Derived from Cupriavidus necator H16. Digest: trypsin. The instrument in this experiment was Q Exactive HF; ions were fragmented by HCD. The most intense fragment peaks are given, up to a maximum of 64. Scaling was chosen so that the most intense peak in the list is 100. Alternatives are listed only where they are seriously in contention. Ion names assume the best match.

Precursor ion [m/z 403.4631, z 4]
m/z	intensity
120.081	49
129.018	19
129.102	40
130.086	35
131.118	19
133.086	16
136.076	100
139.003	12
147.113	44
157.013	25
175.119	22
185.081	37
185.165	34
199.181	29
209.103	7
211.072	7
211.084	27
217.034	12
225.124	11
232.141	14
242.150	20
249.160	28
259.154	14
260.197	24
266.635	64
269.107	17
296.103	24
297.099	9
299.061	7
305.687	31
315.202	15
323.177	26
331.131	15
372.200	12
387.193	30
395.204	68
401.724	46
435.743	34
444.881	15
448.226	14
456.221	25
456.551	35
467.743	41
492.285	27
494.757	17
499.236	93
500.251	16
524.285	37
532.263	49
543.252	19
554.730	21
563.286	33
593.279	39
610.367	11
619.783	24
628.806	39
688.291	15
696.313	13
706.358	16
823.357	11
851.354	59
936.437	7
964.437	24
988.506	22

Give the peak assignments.
y1 +K (147.113), y2 +I (260.197), y6++ (401.724), y8 +AN(deam) (988.506), y8++ (494.757), y9++ +H (563.286), y10++ +M (628.806), y1-H2O (129.102), y1-NH3 (130.086), a2 (199.181)

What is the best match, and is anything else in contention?
1. ILQMHAN(deam)QREEIK	probable

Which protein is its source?
Elongation factor G (fusA, Q0K611), residues 363 to 375.

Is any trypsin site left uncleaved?
Yes: after R9 (1 in all).

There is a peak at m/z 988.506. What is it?
The ion y8 gives the peak at m/z 988.506; it corresponds to the last 8 residues (ANQREEIK), charge 1+.